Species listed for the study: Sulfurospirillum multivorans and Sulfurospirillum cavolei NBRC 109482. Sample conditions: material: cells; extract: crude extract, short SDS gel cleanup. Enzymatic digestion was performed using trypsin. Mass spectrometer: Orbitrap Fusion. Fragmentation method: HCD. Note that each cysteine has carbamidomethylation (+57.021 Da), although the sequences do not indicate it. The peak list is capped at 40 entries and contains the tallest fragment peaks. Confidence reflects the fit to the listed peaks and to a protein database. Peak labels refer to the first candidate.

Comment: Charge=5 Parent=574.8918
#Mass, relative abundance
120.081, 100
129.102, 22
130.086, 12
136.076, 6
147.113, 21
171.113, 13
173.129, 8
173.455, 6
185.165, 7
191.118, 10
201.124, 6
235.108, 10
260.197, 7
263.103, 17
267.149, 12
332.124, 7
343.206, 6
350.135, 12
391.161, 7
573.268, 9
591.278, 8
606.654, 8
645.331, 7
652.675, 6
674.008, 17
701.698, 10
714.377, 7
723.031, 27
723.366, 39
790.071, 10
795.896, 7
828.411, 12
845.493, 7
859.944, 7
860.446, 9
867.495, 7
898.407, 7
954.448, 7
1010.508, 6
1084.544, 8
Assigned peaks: 147.11 -> y1; 260.20 -> y2; 867.50 -> y7; 795.90 -> y13(2+); 859.94 -> y14(2+); 606.65 -> y15(3+); 1010.51 -> y17(2+); 674.01 -> y17(3+); 723.03 -> y18(3+); 171.11 -> b2; 591.28 -> b6; 129.10 -> y1-H2O; 130.09 -> y1-NH3; 573.27 -> b6-H2O; 173.13 -> int(SI-CO); 201.12 -> int(SI); 235.11 -> int(FS); 263.10 -> int(FD); 332.12 -> int(FDS-H2O); 350.14 -> int(FDS); 391.16 -> int(GAFD); 120.08 -> imm(F); 723.37 -> y18(3+) M+1; 860.45 -> y14(2+) M+1
Best match: IGAFDSIFSDVKDKEGFM[Oxidation]HEVELIK
Probability correct: 0.90
Competing matches: none
Mods: oxidation on M18
Chemical formula: C130H200N30O41S
Calculated mass: 2869.4208 Da
Error: +0.6 ppm
Share of listed intensity explained: 75%
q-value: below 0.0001